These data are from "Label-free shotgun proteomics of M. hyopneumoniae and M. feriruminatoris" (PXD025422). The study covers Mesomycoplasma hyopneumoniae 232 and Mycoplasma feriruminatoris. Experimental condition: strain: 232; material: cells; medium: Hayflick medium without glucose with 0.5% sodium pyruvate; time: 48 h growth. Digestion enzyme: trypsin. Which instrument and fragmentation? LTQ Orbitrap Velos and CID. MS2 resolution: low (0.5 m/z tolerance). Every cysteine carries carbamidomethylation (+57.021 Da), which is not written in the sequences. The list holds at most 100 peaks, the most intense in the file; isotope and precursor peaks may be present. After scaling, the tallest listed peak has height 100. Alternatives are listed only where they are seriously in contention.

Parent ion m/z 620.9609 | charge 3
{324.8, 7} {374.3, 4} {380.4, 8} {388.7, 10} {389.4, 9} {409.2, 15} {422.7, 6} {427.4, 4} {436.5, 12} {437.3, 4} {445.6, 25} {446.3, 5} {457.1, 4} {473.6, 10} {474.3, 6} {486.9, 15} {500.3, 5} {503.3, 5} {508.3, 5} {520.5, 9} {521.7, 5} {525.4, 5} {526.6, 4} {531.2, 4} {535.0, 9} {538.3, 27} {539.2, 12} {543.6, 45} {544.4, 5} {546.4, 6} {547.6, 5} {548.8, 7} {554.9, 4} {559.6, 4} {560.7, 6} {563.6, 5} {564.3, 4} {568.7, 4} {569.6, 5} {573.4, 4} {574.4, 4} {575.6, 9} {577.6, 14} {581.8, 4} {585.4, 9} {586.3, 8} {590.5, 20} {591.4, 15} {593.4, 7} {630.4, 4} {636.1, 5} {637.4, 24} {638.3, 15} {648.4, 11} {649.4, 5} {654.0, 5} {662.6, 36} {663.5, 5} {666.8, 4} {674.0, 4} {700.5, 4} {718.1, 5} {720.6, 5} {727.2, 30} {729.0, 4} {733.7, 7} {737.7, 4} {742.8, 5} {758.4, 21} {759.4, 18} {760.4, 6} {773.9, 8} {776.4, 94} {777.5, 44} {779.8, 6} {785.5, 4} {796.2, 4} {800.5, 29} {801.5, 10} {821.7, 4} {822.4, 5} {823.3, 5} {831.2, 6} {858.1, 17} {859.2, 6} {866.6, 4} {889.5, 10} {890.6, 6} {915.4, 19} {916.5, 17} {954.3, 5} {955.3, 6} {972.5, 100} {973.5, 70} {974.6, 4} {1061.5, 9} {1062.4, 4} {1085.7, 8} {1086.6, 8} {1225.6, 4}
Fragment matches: 409.2 y3, 436.5 b8-H2O²⁺, 445.6 b8²⁺, 486.9 y8²⁺, 503.3 b4-NH3, 538.3 y4, 539.2 y4 M+1, 543.6 y9²⁺, 573.4 b5-H2O, 630.4 b6-H2O, 637.4 y5, 648.4 b6, 649.4 b6 M+1, 662.6 b12²⁺, 727.2 b13²⁺, 729.0 y13²⁺, 758.4 b7-H2O, 776.4 b7, 777.5 b7 M+1, 785.5 y14²⁺, 800.5 y6 or b14²⁺, 858.1 b15²⁺ or y15-H2O²⁺, 889.5 b8, 890.6 b8 M+1, 915.4 y7, 972.5 y8, 973.5 y8 M+1, 1061.5 b10, 1062.4 b10 M+1, 1085.7 y9
Hits:
1) QYIDAGQIGDYVEFDK	almost certain
Mods: none; Calculated mass: 1859.8578 Da; Mass error: +1.7 ppm; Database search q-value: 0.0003